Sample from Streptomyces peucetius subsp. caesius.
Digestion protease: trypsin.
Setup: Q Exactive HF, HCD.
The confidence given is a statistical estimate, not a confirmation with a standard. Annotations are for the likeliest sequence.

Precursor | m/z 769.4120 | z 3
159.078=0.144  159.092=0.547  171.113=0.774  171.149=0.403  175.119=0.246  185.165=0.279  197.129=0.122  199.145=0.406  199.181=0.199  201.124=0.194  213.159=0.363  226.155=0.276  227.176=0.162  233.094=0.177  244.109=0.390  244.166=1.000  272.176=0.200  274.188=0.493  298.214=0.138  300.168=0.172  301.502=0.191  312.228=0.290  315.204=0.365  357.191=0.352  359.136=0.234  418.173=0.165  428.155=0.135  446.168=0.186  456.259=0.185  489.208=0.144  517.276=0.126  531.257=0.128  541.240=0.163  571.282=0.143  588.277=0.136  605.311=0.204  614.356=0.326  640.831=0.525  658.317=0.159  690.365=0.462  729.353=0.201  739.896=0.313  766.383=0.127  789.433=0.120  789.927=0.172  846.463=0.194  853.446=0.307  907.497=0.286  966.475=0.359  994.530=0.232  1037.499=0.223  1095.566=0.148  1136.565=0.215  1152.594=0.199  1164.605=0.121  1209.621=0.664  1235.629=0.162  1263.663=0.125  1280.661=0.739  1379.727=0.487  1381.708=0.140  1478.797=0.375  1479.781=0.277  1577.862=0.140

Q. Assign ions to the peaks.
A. y2 +PK 244.166, y3 +A 315.204, y6 +GLE 614.356, y9 +HGV 907.497, y10 +S 994.530, y11 +T 1095.566, y12 +G 1152.594, y13 +G 1209.621, y13^2+ 605.311, y14 +A 1280.661, y14^2+ 640.831, y15 +V 1379.727, y15^2+ 690.365, y16 +V 1478.797, y16^2+ 739.896, y17 +V 1577.862, y17^2+ 789.433, b2 +VA 171.113, b7 729.353, y2-H2O 226.155, b15-H2O 1381.708, internal-AS 159.078, internal-VV-CO 171.149, internal-LV-CO 185.165, internal-VV 199.145, internal-LV 213.159, internal-GW 244.109, internal-WL-CO 272.176, internal-VVV 298.214, internal-WL 300.168, internal-LVV 312.228, internal-GWL 357.191, internal-DGW 359.136, internal-SDGW 446.168, internal-GWLV 456.259, imm W 159.092

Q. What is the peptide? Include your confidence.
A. VASDGWLVVVAGGTSHGVGLEAPK
Probability correct: 0.99

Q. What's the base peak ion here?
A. At m/z 244.166: y2, corresponding to the last 2 residues (PK), charge 1+.

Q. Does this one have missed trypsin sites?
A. No missed sites.

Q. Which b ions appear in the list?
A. b2 and b7.

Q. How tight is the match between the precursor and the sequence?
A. The calculated m/z equals 769.4095; accordingly, the error equals +3.3 ppm.